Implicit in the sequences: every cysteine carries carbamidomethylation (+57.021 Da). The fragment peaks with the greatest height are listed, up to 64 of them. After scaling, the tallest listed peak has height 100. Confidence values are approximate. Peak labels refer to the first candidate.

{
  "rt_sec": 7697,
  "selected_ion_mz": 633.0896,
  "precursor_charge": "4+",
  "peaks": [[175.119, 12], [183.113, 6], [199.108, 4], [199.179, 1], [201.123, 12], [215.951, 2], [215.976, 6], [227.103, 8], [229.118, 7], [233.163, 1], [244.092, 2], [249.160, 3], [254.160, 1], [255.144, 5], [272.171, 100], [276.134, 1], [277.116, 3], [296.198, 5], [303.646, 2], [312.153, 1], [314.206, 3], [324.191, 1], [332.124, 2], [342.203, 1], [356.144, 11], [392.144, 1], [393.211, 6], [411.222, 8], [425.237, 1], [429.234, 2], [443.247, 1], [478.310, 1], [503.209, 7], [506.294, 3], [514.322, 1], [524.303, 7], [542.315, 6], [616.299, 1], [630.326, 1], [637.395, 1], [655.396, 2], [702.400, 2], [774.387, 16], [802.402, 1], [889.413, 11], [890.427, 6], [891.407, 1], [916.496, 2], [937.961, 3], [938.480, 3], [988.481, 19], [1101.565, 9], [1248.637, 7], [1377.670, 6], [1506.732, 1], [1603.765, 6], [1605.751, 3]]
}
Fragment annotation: 175.119 y1 +R; 272.171 y2 +P; 630.326 y11^2; 229.118 b2 +EV; 342.203 b3 +I; 429.234 b4 +S; 542.315 b5 +L; 655.396 b6 +I; 254.160 y2-H2O; 255.144 y2-NH3; 324.191 b3-H2O; 411.222 b4-H2O; 524.303 b5-H2O; 637.395 b6-H2O; 201.123 a2; 314.206 a3; 514.322 a5; 199.108 internal PE-CO; 227.103 internal PE; 276.134 internal FQ; 277.116 internal EF; 356.144 internal PEE; 616.299 internal PEEFI
Peptide call: EVISLIPEEFIVDGFQGIRDPR, probability 0.90
Modifications: none | Chemical formula: C115H181N29O35 | Error: +0.7 ppm | Explained intensity: 58% | Source protein: Cell division protein FtsA (ftsA, A0AAX1JZP4)

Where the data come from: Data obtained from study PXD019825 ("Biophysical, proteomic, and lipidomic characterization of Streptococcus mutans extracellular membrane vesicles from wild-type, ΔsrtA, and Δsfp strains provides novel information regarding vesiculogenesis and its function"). The analysed material came from Streptococcus mutans serotype C. Sample details: material: cytoplasmic membrane; medium: Terleckyj defined medium; genotype: srtA deletion. The enzyme used for digestion was trypsin. The peptides were measured on Q Exactive HF.